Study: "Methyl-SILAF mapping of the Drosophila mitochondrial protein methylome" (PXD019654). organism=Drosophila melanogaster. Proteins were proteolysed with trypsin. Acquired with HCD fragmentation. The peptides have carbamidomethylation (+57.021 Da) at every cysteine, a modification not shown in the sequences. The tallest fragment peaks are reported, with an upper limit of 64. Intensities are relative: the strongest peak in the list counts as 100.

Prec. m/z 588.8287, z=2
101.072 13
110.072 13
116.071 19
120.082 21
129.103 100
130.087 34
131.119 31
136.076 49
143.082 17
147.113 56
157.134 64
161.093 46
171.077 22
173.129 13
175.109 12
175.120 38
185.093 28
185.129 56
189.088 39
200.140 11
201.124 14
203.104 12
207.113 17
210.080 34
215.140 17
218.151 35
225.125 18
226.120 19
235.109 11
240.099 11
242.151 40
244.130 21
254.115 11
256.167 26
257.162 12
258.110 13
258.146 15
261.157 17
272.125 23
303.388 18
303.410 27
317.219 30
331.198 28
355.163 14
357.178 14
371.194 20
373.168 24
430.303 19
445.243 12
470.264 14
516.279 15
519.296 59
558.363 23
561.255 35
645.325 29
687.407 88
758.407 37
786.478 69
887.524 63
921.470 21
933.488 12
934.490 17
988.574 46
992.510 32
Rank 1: TSTTVEQIVAK, 0.99
Modifications: none
Elemental formula: C50H89N13O19
Error: +2.6 ppm
Bonds covered: 9 of 10
Species: Drosophila melanogaster
Ions assigned: 147.11 (y1), 218.15 (y2), 317.22 (y3), 430.30 (y4), 558.36 (y5), 687.41 (y6), 786.48 (y7), 887.52 (y8), 988.57 (y9), 189.09 (b2), 129.10 (y1-H2O), 130.09 (y1-NH3), 200.14 (y2-H2O), 201.12 (y2-NH3), 171.08 (b2-H2O), 272.13 (b3-H2O), 161.09 (a2), 357.18 (VEQ internal), 371.19 (EQI internal), 470.26 (VEQI internal), 101.07 (Q immonium)